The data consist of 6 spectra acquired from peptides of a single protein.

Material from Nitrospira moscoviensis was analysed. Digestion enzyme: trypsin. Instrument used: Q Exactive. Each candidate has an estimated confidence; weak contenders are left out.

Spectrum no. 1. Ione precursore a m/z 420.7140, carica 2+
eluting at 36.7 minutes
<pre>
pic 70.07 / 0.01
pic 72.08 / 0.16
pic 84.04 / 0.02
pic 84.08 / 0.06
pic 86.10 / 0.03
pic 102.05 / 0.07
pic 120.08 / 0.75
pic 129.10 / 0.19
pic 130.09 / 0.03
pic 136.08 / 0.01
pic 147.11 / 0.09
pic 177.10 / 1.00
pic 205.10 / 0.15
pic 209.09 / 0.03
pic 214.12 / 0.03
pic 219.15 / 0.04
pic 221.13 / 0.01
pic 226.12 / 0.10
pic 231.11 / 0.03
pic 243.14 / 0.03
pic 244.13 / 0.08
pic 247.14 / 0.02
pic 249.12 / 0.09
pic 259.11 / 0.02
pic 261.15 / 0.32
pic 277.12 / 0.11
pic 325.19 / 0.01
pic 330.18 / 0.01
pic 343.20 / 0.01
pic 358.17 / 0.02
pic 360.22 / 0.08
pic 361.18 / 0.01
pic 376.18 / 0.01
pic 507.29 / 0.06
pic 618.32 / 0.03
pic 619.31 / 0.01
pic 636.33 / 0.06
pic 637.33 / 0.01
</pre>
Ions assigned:
ion	m/z
a2+	177.10
Imm-F	120.08
y2+	261.15
y1-H2O+	129.10
Imm-V	72.08
b2+	205.10
internal-FE	277.12
internal-FE-CO	249.12
y1+	147.11
y2-NH3+	244.13
y3+	360.22
Imm-E	102.05
y5+	636.33
y4+	507.29
Imm-K-NH3	84.08
internal-FV-CO	219.15
y1-NH3+	130.09
y5-H2O+	618.32
y2-H2O+	243.14
internal-VN	214.12
internal-FV	247.14
internal-EFV-H2O	358.17
Imm-E-H2O	84.04
internal-FE-H2O	259.11
internal-EFV	376.18
y3-NH3+	343.20
internal-FVN	361.18
Shortlist:
1. GFEFVNK - confident

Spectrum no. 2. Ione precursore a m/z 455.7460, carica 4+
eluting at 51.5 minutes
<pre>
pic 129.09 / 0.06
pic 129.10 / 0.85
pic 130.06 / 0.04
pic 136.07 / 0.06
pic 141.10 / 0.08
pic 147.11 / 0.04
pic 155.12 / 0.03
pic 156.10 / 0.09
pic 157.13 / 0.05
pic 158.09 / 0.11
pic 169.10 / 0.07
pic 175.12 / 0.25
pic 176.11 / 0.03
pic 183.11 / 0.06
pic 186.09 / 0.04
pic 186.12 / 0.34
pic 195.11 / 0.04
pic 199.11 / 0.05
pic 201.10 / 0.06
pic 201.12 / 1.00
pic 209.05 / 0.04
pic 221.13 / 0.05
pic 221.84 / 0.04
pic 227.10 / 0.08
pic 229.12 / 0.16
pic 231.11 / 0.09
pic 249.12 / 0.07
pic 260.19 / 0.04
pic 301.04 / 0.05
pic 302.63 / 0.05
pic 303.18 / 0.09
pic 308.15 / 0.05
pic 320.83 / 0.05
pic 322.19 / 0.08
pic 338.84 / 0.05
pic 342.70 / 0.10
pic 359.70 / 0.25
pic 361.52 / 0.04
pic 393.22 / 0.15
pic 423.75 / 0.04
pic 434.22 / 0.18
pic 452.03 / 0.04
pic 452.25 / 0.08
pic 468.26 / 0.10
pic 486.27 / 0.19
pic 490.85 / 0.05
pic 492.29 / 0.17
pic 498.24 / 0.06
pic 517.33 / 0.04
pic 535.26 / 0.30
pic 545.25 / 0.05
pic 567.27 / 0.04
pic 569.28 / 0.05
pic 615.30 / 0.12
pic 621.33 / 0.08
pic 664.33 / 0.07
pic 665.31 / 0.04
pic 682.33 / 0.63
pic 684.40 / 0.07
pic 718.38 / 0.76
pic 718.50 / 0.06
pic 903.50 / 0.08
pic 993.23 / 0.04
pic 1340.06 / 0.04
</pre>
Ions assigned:
ion	m/z
y6+	718.38
y1+	175.12
y6++	359.70
b4-H2O+	486.27
y4+	492.29
y3+	393.22
y1-NH3+	158.09
y8+	903.50
y5+	621.33
y8++	452.25
y2+	322.19
a2+	249.12
y7++	423.75
Shortlist:
1. EFKVEANVGKPEVAFR - confident

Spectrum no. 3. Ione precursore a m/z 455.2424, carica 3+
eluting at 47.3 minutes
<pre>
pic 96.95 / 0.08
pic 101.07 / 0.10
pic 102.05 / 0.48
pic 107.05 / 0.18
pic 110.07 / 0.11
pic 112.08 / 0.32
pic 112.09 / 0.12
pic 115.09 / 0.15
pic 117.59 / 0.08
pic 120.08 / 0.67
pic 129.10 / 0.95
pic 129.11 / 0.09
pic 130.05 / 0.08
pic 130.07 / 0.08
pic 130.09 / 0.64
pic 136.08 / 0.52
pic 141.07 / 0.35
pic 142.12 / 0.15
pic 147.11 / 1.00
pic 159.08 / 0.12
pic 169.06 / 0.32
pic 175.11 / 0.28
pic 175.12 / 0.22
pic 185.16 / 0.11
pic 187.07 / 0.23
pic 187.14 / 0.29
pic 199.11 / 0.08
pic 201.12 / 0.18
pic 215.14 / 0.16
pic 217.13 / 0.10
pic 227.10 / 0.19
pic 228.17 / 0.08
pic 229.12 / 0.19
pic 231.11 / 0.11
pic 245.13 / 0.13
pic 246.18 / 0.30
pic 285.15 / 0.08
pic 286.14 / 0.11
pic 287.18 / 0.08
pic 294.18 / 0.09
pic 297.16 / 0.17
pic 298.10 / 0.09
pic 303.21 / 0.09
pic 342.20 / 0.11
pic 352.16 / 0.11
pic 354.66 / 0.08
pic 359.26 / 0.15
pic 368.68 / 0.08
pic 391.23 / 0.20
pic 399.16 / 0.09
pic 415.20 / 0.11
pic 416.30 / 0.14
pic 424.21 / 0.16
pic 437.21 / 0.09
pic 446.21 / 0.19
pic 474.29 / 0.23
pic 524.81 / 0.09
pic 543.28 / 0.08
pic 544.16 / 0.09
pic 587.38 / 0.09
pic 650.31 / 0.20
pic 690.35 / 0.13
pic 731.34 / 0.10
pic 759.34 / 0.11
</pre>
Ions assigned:
ion	m/z
y1+	147.11
y1-H2O+	129.10
Imm-F	120.08
y1-NH3+	130.09
a1+	102.05
b2-H2O+	169.06
y2+	246.18
b2+	187.07
y4+	474.29
y3+	359.26
a2+	159.08
Imm-R-NH3	112.09
b7-H2O+	759.34
internal-IDL	342.20
y9++	524.81
Imm-R	129.11
b8-NH3++	437.21
b3-H2O+	298.10
y5+	587.38
y2-H2O+	228.17
Shortlist:
1. EGEFRGTIDLVK - confident

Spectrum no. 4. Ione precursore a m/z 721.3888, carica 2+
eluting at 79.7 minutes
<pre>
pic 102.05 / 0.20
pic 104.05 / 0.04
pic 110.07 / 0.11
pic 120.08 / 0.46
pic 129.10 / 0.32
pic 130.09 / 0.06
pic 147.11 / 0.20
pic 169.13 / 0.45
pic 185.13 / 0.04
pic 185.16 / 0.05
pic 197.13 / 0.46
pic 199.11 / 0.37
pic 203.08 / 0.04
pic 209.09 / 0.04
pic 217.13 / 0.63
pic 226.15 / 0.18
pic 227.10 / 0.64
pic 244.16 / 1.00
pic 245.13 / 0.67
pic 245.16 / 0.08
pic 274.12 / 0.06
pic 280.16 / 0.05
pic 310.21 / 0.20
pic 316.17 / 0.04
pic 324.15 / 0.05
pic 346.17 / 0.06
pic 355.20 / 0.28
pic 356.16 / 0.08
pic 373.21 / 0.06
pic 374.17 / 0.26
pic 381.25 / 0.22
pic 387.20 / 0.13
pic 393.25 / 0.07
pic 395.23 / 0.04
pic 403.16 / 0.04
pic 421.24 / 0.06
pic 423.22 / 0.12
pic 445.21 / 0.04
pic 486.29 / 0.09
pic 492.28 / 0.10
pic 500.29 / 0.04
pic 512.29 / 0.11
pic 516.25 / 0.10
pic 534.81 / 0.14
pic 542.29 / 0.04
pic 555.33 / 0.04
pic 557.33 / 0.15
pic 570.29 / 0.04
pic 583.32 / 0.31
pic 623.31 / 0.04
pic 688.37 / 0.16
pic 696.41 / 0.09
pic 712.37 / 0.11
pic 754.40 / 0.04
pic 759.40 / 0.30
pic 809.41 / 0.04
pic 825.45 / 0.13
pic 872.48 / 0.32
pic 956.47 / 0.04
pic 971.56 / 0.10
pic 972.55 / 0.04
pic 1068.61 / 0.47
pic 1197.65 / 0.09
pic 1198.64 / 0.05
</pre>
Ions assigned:
ion	m/z
y2+	244.16
b2+	245.13
internal-PE	227.10
a2+	217.13
y10+	1068.61
Imm-F	120.08
internal-PV	197.13
internal-PV-CO	169.13
internal-PE-CO	199.11
y1-H2O+	129.10
y8+	872.48
internal-PVIAMA	583.32
y7+	759.40
y3-H2O+	355.20
b3+	374.17
internal-PVIA	381.25
internal-PVI	310.21
Imm-E	102.05
y1+	147.11
y2-H2O+	226.15
y6+	688.37
y5+	557.33
y10++	534.81
internal-IAMA	387.20
internal-PEPV	423.22
internal-PVIAM	512.29
y9+	971.56
y11+	1197.65
y4+	486.29
b3-H2O+	356.16
y1-NH3+	130.09
y3+	373.21
a3+	346.17
internal-AMA	274.12
internal-PEP	324.15
internal-MAIE	445.21
internal-IAM	316.17
internal-PE-H2O	209.09
b5+	570.29
internal-IA	185.13
b7+	754.40
Imm-M	104.05
internal-AM	203.08
Shortlist:
1. FPEPVIAMAIEPK - confident

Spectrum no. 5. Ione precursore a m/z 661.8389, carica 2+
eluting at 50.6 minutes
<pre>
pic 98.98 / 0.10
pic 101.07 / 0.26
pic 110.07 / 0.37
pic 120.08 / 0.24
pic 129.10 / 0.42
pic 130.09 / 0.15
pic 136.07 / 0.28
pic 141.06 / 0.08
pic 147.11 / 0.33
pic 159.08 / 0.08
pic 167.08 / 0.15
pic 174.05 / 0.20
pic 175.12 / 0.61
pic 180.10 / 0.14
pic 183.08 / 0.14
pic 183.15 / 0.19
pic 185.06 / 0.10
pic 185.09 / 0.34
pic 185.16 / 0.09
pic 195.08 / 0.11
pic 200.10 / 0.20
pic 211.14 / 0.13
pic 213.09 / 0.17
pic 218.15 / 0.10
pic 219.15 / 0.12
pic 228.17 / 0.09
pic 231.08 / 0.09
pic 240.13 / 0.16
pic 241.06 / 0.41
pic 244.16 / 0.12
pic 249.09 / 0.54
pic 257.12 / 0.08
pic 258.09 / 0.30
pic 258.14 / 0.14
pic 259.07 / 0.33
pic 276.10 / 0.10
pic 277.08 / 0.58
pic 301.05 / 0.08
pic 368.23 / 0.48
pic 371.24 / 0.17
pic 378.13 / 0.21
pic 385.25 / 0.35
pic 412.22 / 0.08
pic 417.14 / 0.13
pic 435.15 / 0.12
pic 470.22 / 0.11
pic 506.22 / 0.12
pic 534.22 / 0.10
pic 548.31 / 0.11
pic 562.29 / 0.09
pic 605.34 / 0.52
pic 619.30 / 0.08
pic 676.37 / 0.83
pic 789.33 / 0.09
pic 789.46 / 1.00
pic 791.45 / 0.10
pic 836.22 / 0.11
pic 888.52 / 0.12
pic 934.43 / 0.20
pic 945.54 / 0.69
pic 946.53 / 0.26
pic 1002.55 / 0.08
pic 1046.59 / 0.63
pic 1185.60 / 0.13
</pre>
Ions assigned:
ion	m/z
y7+	789.46
y6+	676.37
y9+	945.54
y10+	1046.59
y1+	175.12
b2+	277.08
a2+	249.09
y5+	605.34
y3-NH3+	368.23
y3+	385.25
b2-H2O+	259.07
Imm-Y	136.07
b3+	378.13
internal-PL-CO	183.15
b2-CH4SO+	213.09
internal-TGV-H2O	240.13
internal-TGV	258.14
b4-H2O+	417.14
internal-PL	211.14
y8+	888.52
b4+	435.15
a5+	506.22
y4+	548.31
b5+	534.22
internal-TG	159.08
internal-TG-H2O	141.06
Shortlist:
1. M[Oxidation]ETGVIAGYPLR - confident

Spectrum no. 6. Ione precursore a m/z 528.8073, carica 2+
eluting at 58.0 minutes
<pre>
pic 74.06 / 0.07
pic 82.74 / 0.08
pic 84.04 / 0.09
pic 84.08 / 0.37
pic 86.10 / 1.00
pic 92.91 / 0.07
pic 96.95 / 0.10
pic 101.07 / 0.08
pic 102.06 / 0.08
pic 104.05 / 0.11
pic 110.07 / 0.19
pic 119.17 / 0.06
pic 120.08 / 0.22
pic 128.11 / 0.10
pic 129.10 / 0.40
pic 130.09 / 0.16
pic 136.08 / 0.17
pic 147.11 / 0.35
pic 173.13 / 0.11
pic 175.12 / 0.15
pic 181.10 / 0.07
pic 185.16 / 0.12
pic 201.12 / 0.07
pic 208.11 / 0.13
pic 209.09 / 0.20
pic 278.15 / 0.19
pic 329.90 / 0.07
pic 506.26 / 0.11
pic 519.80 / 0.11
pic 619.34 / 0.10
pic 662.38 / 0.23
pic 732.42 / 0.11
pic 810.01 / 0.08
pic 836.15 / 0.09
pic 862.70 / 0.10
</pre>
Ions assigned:
ion	m/z
Imm-L/I	86.10
y1-H2O+	129.10
Imm-K-NH3	84.08
y1+	147.11
b6-H2O+	662.38
b2-NH3+	209.09
y2+	278.15
y1-NH3+	130.09
b2-H2O+	208.11
y4+	506.26
precursor-H2O++	519.80
y6+	732.42
Imm-M	104.05
y5+	619.34
Imm-E-H2O	84.04
Imm-E	102.06
a1+	101.07
Shortlist:
1. QPVLLEVMK - confident

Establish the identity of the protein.
Elongation factor G (fusA, A0A0K2G9I2).

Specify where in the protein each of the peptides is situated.
EGEFRGTIDLVK (169-180), QPVLLEVMK (394-402), FPEPVIAMAIEPK (403-415), EFKVEANVGKPEVAFR (468-483), GFEFVNK (521-527), METGVIAGYPLR (549-560).

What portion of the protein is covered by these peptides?
10% of the sequence (69 out of 693 residues).